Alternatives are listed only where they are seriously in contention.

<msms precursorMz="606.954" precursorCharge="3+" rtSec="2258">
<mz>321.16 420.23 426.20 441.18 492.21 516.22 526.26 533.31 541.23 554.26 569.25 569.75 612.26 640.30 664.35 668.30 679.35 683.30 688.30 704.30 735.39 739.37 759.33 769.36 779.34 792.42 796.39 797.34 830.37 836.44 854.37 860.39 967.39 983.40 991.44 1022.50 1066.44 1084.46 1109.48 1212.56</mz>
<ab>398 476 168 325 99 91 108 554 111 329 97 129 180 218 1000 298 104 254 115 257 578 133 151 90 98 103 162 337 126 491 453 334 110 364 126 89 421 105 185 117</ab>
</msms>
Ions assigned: y(2) +C(+71.04)K (321.16), y(3) +V (420.23), y(4) +L (533.31), y(5) +M (664.35), y(6) +A (735.39), y(7) +T (836.44), y(9) +GE (1022.50), b(4) (441.18), b(5) +I (554.26), b(6) +N (668.30), b(7) +E (797.34), b(8) +G (854.37), b(9) +E (983.40), b(9) 2+ (492.21), b(10) +T (1084.46), b(7)-H2O (779.34), b(10)-H2O (1066.44), b(11)-H2O 2+ (569.25), a(5) (526.26), a(6) (640.30), b(11)-H2O 2+ 13C (569.75)
Plausible peptides:
- SSEHINEGETAMLVC(+71.04)K: very strong
Chemical formula: C74H123N21O28S2
Calculated monoisotopic mass: 1817.8288 Da
Matched intensity: 70%
Cleavages seen: 11 of 15
Protein match: Basigin (BSG, P35613)
Location: 228-243
Taxon: Homo sapiens
Observed mass: 1817.840 Da
Order not shown by the fragments: S1-H4, C15-K16

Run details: The sample was sourced from Homo sapiens. Experimental condition: material: cerebral cortex; clinical group: chronic traumatic encephalopathy; extract: sarkosyl-insoluble fraction. The protease used was trypsin. The instrument used was timsTOF Pro.